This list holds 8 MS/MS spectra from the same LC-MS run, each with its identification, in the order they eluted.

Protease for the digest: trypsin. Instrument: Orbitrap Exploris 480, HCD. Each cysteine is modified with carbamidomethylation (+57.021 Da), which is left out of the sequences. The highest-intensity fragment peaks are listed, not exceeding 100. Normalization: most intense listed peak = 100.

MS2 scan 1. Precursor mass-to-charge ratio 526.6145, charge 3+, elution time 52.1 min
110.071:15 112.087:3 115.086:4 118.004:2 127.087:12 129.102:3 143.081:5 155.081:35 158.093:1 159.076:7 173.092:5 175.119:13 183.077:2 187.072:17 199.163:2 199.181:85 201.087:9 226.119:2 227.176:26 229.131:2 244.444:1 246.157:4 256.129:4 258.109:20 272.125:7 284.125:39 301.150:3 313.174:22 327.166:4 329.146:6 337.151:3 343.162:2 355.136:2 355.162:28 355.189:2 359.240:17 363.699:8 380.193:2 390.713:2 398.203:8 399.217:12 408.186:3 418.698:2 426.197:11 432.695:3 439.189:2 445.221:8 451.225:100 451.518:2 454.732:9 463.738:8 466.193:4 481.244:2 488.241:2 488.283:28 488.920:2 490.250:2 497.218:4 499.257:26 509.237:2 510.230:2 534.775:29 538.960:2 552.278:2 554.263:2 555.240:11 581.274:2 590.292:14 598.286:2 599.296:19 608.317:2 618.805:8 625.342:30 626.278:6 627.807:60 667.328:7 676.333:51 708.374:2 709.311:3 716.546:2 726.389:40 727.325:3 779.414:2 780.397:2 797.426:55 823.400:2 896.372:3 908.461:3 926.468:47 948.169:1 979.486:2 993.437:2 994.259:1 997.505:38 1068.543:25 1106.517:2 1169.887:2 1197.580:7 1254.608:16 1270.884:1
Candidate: ILPGEAAEATHELAR, 99%
Theoretical neutral mass: 1576.8209 Da; Explained intensity: 91%; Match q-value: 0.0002
Peak assignments: imm H = 110.071 | imm R-NH3 = 112.087 | internal AA-CO = 115.086 | internal PG-CO = 127.087 | internal AA = 143.081 | internal PG = 155.081 | y1-NH3 = 158.093 | internal GE-CO = 159.076 | internal AT = 173.092 | y1 = 175.119 | internal EA-H2O = 183.077 | internal GE = 187.072 | a2 = 199.181 | internal EA = 201.087 | b2 = 227.176 | y2-NH3 = 229.131 | y2 = 246.157 | internal GEA = 258.109 | internal EAA = 272.125 | internal PGE = 284.125 | y5++ = 313.174 | internal GEAA = 329.146 | internal AAEA = 343.162 | internal PGEA = 355.162 | y3 = 359.240 | y6++ = 363.699 | internal HEL = 380.193 | y7++ = 399.217 | internal PGEAA = 426.197 | y13+++ = 451.225 | y8-H2O++ = 454.732 | y8++ = 463.738 | internal THEL = 481.244 | y4 = 488.283 | y14+++ = 488.920 | y9-H2O++ = 490.250 | y9++ = 499.257 | y10++ = 534.775 | internal PGEAAE = 555.240 | y11-H2O++ = 590.292 | y11++ = 599.296 | y5-NH3 = 608.317 | y12-H2O++ = 618.805 | y5 = 625.342 | y12++ = 627.807 | y13-H2O++ = 667.328 | y13++ = 676.333 | y6-H2O = 708.374 | y6 = 726.389 | y7-H2O = 779.414 | y7-NH3 = 780.397 | y7 = 797.426 | y8-H2O = 908.461 | y8 = 926.468 | y9 = 997.505 | y10 = 1068.543 | y11 = 1197.580 | y12 = 1254.608

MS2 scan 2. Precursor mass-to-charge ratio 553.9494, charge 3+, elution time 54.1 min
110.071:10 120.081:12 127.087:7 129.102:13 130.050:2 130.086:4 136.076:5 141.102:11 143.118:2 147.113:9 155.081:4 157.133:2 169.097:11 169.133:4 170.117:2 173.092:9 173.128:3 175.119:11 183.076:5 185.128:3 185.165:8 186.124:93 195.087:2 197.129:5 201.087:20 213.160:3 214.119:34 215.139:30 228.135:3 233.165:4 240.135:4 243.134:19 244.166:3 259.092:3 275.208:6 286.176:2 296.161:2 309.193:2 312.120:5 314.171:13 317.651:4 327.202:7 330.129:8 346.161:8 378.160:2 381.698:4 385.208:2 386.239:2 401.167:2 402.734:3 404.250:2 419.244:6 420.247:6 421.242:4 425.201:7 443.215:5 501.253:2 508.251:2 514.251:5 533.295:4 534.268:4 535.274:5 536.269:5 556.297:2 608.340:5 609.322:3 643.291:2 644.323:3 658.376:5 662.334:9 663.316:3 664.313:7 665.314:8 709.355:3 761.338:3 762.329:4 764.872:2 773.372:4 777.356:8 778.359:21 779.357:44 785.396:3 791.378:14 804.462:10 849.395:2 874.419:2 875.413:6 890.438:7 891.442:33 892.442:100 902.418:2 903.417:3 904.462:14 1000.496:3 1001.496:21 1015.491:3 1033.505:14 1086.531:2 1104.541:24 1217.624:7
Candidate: IEAEIAELEEEEKK, 99%
Theoretical neutral mass: 1658.8251 Da; Explained intensity: 27%; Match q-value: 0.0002
Peak assignments: y1-H2O = 129.102 | y1-NH3 = 130.086 | y1 = 147.113 | a2 = 215.139 | b2 = 243.134 | y2 = 275.208 | a3 = 286.176 | b3-H2O = 296.161 | internal EAE-H2O = 312.120 | b3 = 314.171 | internal EAE = 330.129 | internal AEIA = 385.208 | y3-H2O = 386.239 | y3 = 404.250 | b4-H2O = 425.201 | b4 = 443.215 | y8-H2O++ = 508.251 | y4 = 533.295 | b5 = 556.297 | y10++ = 609.322 | y5-H2O = 644.323 | y5 = 662.334 | y12++ = 709.355 | y13-H2O++ = 764.872 | y6-H2O = 773.372 | y6 = 791.378 | y7 = 904.462 | y8-H2O = 1015.491 | y8 = 1033.505 | y9-H2O = 1086.531 | y9 = 1104.541 | y10 = 1217.624

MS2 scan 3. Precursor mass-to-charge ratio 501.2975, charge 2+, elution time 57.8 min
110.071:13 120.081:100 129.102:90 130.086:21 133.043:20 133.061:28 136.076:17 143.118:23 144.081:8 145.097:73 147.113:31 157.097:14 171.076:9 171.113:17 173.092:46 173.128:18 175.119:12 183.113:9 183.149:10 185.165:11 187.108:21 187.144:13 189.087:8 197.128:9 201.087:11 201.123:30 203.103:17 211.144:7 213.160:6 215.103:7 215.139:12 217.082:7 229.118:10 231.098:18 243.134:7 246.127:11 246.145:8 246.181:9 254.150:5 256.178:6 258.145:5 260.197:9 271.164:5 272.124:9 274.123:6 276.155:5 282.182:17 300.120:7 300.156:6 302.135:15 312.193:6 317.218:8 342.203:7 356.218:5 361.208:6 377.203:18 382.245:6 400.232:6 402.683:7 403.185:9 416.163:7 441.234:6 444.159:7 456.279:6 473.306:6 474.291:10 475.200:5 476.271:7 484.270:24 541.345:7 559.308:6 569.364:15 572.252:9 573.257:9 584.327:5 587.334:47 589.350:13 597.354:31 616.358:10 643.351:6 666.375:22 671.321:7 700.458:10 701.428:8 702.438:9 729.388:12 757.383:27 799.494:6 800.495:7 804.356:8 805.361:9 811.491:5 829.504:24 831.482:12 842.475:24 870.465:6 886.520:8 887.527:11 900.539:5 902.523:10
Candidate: VAEILSEIK, 90%
Theoretical neutral mass: 1000.5805 Da; Explained intensity: 18%; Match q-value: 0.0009
Peak assignments: y1-H2O = 129.102 | y1-NH3 = 130.086 | a2 = 143.118 | y1 = 147.113 | b2 = 171.113 | y2 = 260.197 | b3 = 300.156 | y4 = 476.271 | y5 = 589.350 | y6 = 702.438 | y7 = 831.482 | y8 = 902.523

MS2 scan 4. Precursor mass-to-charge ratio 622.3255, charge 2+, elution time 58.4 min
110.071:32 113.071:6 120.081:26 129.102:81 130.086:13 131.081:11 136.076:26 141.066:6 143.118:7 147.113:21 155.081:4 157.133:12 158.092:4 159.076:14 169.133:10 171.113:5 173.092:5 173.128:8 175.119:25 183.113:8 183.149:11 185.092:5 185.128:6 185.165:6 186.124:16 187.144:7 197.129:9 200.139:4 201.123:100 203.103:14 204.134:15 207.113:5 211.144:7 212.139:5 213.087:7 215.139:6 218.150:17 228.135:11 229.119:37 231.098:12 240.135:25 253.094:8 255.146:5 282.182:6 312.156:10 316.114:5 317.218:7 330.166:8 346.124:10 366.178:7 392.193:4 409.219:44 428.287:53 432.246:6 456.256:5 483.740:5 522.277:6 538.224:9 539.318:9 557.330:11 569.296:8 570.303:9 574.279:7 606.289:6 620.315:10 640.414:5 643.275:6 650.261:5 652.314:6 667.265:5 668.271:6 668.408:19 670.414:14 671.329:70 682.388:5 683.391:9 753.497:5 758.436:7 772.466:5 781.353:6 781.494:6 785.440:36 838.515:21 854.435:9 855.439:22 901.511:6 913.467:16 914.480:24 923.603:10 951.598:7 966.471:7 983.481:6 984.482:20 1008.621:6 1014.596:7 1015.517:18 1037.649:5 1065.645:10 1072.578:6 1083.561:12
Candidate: DLTEDIEPIAK, 99%
Theoretical neutral mass: 1242.6343 Da; Explained intensity: 34%; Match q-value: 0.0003
Peak assignments: y1-H2O = 129.102 | y1-NH3 = 130.086 | y1 = 147.113 | y2-H2O = 200.139 | a2 = 201.123 | y2 = 218.150 | b2 = 229.119 | internal PIA = 282.182 | b3-H2O = 312.156 | b3 = 330.166 | internal TED = 346.124 | y4 = 428.287 | y5-H2O = 539.318 | y5 = 557.330 | y6 = 670.414 | y7 = 785.440 | y8 = 914.480
Probable co-eluting peptide: ALRDIVIGLGGKPNGMPR/3 at m/z 622.03, with y1 = 175.119 | b2 = 185.128 | b4 = 456.256 | y5 = 574.279 | b6 = 668.408 | y6 = 671.329 | b7 = 781.494 | b8 = 838.515 | y9 = 913.467 | b9 = 951.598 | b10 = 1008.621 | b11 = 1065.645

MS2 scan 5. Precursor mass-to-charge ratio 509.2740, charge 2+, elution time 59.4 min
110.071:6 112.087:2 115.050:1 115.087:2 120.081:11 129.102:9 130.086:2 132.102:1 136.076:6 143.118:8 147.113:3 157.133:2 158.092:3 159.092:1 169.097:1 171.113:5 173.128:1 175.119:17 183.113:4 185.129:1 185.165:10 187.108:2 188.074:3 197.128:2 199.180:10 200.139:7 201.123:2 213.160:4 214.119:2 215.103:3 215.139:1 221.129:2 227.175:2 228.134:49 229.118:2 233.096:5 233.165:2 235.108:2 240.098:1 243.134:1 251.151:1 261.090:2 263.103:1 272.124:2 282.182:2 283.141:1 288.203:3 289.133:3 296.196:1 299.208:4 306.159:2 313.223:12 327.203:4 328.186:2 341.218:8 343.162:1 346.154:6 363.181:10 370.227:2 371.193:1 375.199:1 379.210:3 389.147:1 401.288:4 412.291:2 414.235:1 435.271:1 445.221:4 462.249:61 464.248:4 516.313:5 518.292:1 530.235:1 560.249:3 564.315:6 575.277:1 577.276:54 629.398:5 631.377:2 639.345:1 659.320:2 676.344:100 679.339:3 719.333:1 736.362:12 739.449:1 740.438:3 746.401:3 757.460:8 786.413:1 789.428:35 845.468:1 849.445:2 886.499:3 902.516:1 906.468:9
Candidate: MEQLDLLR, 90%
Theoretical neutral mass: 1016.5325 Da; Explained intensity: 10%; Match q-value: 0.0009
Peak assignments: imm R-NH3 = 112.087 | y1-NH3 = 158.092 | y1 = 175.119 | a2 = 233.096 | b2 = 261.090 | y2 = 288.203 | y6-H2O++ = 370.227 | b3 = 389.147 | y3 = 401.288 | y4 = 516.313 | y5 = 629.398 | y6-H2O = 739.449 | y6 = 757.460 | y7 = 886.499

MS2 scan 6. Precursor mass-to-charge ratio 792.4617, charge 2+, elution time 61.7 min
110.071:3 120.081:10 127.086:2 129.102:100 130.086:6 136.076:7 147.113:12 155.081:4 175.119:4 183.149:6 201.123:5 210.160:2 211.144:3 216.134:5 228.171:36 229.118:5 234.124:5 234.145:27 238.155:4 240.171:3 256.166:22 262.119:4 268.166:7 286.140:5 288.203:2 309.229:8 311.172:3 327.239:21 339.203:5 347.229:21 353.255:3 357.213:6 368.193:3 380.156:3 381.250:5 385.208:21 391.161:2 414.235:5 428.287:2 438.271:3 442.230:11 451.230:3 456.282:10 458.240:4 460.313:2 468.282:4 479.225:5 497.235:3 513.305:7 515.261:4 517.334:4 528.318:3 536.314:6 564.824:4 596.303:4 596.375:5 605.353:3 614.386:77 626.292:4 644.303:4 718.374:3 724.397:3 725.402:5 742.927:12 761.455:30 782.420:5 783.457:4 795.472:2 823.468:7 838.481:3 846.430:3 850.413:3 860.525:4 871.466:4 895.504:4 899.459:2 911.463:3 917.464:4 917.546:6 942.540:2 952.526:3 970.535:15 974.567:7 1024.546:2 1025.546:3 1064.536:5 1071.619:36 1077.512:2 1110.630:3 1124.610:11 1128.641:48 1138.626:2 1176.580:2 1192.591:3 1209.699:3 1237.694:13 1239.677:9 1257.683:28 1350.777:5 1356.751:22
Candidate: VKVEGPGGVFPGILSK, 99%
Theoretical neutral mass: 1582.9083 Da; Explained intensity: 79%; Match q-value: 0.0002
Peak assignments: imm F = 120.081 | internal GP-CO = 127.086 | y1-H2O = 129.102 | y1-NH3 = 130.086 | y1 = 147.113 | internal GP = 155.081 | internal LS = 201.123 | b2-H2O = 210.160 | b2-NH3 = 211.144 | y2-H2O = 216.134 | b2 = 228.171 | internal VE = 229.118 | y2 = 234.145 | internal PGI = 268.166 | internal VEG = 286.140 | b3-H2O = 309.229 | internal PGGV = 311.172 | b3 = 327.239 | internal KVE-H2O = 339.203 | y3 = 347.229 | internal KVE = 357.213 | internal PGIL = 381.250 | internal KVEG = 414.235 | a4 = 428.287 | b4-H2O = 438.271 | b4 = 456.282 | internal PGGVF = 458.240 | y4 = 460.313 | internal PGILS = 468.282 | b5 = 513.305 | y5 = 517.334 | y11++ = 536.314 | y12++ = 564.824 | y6-H2O = 596.375 | y6 = 614.386 | b8 = 724.397 | y15++ = 742.927 | y7 = 761.455 | parent-H2O++ = 783.457 | a9 = 795.472 | b9 = 823.468 | y8 = 860.525 | y9 = 917.546 | a10 = 942.540 | b10-H2O = 952.526 | b10 = 970.535 | y10 = 974.567 | y11 = 1071.619 | y12-H2O = 1110.630 | b12 = 1124.610 | y12 = 1128.641 | a13 = 1209.699 | b13 = 1237.694 | y13-H2O = 1239.677 | y13 = 1257.683 | b14 = 1350.777 | y14 = 1356.751
Probable co-eluting peptide: NFEQFAQTAEEIR/2 at m/z 791.88, with y1 = 175.119 | b2 = 262.119 | y2 = 288.203 | b3 = 391.161 | y6 = 718.374 | y7 = 846.430 | y8 = 917.464 | y9 = 1064.536 | y10 = 1192.591

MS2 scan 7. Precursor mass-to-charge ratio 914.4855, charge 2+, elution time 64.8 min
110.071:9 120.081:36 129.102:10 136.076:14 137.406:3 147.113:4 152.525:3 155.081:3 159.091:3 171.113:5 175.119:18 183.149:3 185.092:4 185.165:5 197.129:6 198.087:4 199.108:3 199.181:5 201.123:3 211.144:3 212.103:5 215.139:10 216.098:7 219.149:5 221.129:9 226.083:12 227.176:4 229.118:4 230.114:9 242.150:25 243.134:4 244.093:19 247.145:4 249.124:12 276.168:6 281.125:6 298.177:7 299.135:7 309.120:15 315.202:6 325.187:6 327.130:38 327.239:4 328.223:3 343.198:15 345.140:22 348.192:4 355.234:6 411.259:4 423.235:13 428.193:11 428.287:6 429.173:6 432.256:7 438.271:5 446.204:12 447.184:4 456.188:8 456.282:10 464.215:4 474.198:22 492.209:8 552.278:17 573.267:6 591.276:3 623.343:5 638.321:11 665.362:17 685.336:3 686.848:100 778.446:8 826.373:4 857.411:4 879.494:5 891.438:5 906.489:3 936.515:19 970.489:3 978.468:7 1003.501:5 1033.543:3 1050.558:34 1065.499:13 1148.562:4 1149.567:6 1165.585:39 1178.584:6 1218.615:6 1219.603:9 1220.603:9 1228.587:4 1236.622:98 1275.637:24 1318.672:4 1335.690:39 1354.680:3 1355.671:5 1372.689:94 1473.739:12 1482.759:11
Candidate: GALLTPPLSSGCLEGVTR, 99%
Theoretical neutral mass: 1826.9560 Da; Explained intensity: 32%; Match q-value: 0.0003
Peak assignments: y1 = 175.119 | b3 = 242.150 | y2 = 276.168 | internal PLS = 298.177 | a4 = 327.239 | internal LLT = 328.223 | b4 = 355.234 | a5 = 428.287 | y4 = 432.256 | b5-H2O = 438.271 | b5 = 456.282 | y12++ = 638.321 | y13++ = 686.848 | y8 = 891.438 | y9 = 978.468 | y10 = 1065.499 | y11 = 1178.584 | y12 = 1275.637 | y13-H2O = 1354.680 | y13-NH3 = 1355.671 | y13 = 1372.689 | y14 = 1473.739

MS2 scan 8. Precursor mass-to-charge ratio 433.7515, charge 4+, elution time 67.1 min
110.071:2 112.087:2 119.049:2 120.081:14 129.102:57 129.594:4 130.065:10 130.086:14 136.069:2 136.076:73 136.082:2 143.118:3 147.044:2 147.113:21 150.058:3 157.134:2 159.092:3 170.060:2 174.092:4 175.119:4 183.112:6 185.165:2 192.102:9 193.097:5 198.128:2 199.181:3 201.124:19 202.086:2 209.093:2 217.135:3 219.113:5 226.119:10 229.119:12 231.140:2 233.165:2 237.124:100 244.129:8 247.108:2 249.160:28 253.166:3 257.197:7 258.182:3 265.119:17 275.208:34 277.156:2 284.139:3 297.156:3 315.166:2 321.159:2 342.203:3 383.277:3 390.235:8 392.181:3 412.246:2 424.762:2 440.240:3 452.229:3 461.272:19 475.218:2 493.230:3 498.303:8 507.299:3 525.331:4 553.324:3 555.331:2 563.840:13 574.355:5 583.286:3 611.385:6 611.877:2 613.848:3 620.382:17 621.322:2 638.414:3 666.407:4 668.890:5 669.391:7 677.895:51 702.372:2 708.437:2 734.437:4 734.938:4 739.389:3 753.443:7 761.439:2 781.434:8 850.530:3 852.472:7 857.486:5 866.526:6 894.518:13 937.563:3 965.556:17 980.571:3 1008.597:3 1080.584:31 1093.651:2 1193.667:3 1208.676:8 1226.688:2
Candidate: TYIDLIRPWLADKK, 99%
Theoretical neutral mass: 1730.9719 Da; Explained intensity: 69%; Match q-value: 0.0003
Peak assignments: imm R-NH3 = 112.087 | y1-H2O = 129.102 | y2-NH3++ = 129.594 | y1-NH3 = 130.086 | imm Y = 136.076 | y1 = 147.113 | imm W = 159.092 | internal ID-CO = 201.124 | internal ID = 229.119 | y4++ = 231.140 | a2 = 237.124 | internal DK = 244.129 | b2-H2O = 247.108 | internal YI-CO = 249.160 | y2-H2O = 257.197 | y2-NH3 = 258.182 | b2 = 265.119 | y2 = 275.208 | internal YI = 277.156 | internal PW = 284.139 | internal ADK = 315.166 | internal IDL = 342.203 | internal LIR = 383.277 | y3 = 390.235 | internal YID = 392.181 | internal RPW = 440.240 | y4 = 461.272 | b4-H2O = 475.218 | b4 = 493.230 | internal DLIR = 498.303 | y8++ = 507.299 | internal IRPW = 553.324 | y9-NH3++ = 555.331 | y9++ = 563.840 | y5 = 574.355 | internal PWLAD = 583.286 | y10++ = 620.382 | y11-H2O++ = 668.890 | y11-H2O++ 13C = 669.391 | y11++ = 677.895 | y12++ = 734.437 | y12++ 13C = 734.938 | y7 = 857.486